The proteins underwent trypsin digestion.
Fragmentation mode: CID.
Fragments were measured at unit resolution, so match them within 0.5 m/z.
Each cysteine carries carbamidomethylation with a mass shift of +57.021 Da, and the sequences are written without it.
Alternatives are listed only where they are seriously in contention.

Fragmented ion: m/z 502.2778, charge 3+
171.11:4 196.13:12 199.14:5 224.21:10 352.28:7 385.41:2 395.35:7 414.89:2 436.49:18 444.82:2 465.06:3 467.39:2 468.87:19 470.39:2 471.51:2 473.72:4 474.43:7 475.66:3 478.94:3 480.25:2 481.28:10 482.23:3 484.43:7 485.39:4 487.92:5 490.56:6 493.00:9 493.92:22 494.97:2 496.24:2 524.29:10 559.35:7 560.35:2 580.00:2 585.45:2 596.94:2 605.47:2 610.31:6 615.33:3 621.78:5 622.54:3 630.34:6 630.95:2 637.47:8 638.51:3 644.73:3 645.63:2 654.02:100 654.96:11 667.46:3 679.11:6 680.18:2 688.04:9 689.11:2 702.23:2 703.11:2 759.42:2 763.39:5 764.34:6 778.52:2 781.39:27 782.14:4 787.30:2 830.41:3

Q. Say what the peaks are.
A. 559.35 = y5, 654.02 = y12++, 436.49 = y12+++, 199.14 = b2, 171.11 = a2, 524.29 = a5, 468.87 = y13+++ or y9-NH3++, 560.35 = y5 iso1

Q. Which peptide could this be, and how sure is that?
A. TPPQKPSPLPM(+15.99)PAK
How sure: high
Alternatives: none in contention

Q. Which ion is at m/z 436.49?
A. m/z 436.49 = y12+++; the last 12 residues (PQKPSPLPMPAK), charge 3+.

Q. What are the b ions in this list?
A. b2.

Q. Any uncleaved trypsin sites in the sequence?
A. Missed sites: 0.

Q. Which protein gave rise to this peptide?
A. Dihydrolipoamide acetyltransferase component of pyruvate dehydrogenase complex (A0A8W8IKB9), residues 235 to 248 (other genes whose proteins hold it: 3).